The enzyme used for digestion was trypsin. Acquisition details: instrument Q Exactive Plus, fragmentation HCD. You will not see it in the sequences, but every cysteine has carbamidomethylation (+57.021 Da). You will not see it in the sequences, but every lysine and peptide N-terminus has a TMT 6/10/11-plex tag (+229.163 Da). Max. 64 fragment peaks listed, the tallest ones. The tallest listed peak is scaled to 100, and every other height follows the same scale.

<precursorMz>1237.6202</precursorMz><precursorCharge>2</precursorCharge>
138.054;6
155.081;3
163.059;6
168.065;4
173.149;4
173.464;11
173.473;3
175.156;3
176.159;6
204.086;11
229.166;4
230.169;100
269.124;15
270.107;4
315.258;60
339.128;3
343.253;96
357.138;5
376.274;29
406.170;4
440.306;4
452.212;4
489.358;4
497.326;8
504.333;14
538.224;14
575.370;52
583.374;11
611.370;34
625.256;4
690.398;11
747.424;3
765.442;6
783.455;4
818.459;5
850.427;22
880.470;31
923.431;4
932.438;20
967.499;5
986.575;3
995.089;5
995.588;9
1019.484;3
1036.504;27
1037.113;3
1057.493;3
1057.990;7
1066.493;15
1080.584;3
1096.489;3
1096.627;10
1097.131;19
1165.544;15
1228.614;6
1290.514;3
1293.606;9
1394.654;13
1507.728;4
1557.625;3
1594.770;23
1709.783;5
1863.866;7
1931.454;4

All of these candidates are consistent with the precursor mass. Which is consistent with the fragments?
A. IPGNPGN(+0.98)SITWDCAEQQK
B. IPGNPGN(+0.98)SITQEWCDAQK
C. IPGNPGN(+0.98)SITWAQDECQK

B: IPGNPGN(+0.98)SITQEWCDAQK.

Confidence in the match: 0.99
Fragment ions:
internal PG: 155.081
whole tag: 230.169
internal PGN: 269.124
internal PGN(+0.98): 270.107
a1: 315.258
b1: 343.253
internal PGN(+0.98)S: 357.138
y1: 376.274
b2: 440.306
b3: 497.326
y2: 504.333
internal PGNPGN(+0.98): 538.224
y3: 575.370
a4: 583.374
b4: 611.370
y4: 690.398
b6: 765.442
y5: 850.427
b7: 880.470
y14-H2O(2+): 923.431
y14(2+): 932.438
b8: 967.499
y6-NH3: 1019.484
y6: 1036.504
y17-H2O(2+): 1057.493
y17-NH3(2+): 1057.990
y17(2+): 1066.493
b9: 1080.584
y7: 1165.544
parent-H2O(2+): 1228.614
y8: 1293.606
y9: 1394.654
y10: 1507.728
y11: 1594.770
y12: 1709.783
y14: 1863.866